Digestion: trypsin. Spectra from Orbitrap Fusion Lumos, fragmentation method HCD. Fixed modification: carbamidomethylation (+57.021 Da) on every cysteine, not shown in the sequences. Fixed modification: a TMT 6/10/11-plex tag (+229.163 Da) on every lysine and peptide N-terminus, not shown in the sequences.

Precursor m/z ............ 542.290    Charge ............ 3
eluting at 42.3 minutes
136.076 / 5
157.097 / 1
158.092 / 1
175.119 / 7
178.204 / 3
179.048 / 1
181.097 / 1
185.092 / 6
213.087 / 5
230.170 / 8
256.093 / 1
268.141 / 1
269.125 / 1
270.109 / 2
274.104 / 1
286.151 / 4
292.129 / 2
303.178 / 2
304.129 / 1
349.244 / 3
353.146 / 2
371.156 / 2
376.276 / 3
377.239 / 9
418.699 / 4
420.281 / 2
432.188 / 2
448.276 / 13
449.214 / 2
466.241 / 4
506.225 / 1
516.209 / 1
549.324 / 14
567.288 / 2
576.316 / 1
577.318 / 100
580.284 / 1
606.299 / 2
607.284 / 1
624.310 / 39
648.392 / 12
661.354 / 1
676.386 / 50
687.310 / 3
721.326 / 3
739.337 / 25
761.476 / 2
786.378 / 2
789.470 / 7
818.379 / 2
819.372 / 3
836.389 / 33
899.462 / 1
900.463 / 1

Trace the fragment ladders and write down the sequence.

The uncharged mass of the precursor at m/z 542.290 (3+) is 1623.848 Da.

Series: y; read from: C-terminus; start: water plus a proton (19.018):
y1 175.119: +156.101 = R
y2 303.178: +128.059 = Q
y3 466.241: +163.063 = Y
y4 567.288: +101.047 = T
y5 624.310: +57.022 = G
y6 739.337: +115.027 = D
y7 836.389: +97.052 = P
Intact peptide (MH+) less the final y ion: 788.47 = an open gap

b series from the N-terminal end, starting value H+ (1.007):
b1 377.239: +376.232 = F with the terminal +229.16
b2 448.276: +71.037 = A
b3 577.318: +129.042 = E
b4 676.386: +99.068 = V
b5 789.470: +113.084 = L/I

Matched peptide: FAEVLPDGTYQR. Calculated mass: 1623.846 Da. Caveat: nothing in these steps tells L from I.

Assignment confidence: high
Ions assigned:
577.32 → b3
676.39 → b4
624.31 → y5
836.39 → y7
739.34 → y6
549.32 → a3
448.28 → b2
648.39 → a4
377.24 → b1
230.17 → whole tag
175.12 → y1
789.47 → b5
185.09 → internal PD-CO
213.09 → internal PD
136.08 → imm(Y)
418.70 → y7++
466.24 → y3
286.15 → y2-NH3
721.33 → y6-H2O
349.24 → a1
449.21 → y3-NH3
270.11 → internal PDG
818.38 → y7-H2O
303.18 → y2
420.28 → a2
292.13 → internal YQ
606.30 → y5-H2O
567.29 → y4
371.16 → internal PDGT
761.48 → a5
158.09 → y1-NH3
607.28 → y5-NH3
256.09 → internal DGT-H2O
274.10 → internal DGT